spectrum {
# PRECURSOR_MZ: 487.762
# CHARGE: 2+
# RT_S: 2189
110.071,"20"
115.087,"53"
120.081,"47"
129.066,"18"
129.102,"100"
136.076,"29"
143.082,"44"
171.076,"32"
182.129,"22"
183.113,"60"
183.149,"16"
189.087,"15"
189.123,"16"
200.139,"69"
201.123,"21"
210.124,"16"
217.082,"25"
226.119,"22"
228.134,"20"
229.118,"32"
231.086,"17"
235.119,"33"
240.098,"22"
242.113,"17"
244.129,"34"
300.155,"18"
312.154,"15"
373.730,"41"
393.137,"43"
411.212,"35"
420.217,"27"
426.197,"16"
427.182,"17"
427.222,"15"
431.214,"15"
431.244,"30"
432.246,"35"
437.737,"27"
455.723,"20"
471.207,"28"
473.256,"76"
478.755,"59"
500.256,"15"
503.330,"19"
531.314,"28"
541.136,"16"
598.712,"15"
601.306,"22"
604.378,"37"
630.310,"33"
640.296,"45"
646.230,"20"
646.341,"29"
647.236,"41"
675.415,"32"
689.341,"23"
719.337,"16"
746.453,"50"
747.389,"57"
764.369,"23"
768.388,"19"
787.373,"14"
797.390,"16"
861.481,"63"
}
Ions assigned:
* 189.12 = y2
* 200.14 = a2
* 210.12 = b2-H2O
* 228.13 = b2
* 312.15 = b3-NH3
* 420.22 = b8-H2O++
* 426.20 = b4-H2O
* 427.18 = b4-NH3
* 432.25 = y4
* 478.76 = precursor-H2O++
* 531.31 = y5
* 640.30 = b6-H2O
* 646.34 = y6
* 747.39 = y7
* 768.39 = b7-H2O
Candidate: QVTDVDKAV (99%)
PTMs: none | Calculated monoisotopic mass: 973.5080 Da | Intensity explained: 24% | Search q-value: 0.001 | From protein: Cytosolic 10-formyltetrahydrofolate dehydrogenase (ALDH1L1, O75891) | Location: 457-465 | Taxon: Homo sapiens | Order not shown by the fragments: Q1-V2, D6-K7, A8-V9

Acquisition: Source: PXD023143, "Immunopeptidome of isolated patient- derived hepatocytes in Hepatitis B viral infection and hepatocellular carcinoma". Organism: Homo sapiens. Recorded for this sample: extract: HLA-I bound peptides (immunoprecipitation). No digest: the peptides were measured without adding a protease. Instrument used: Orbitrap Fusion Lumos. Fragmentation used: HCD.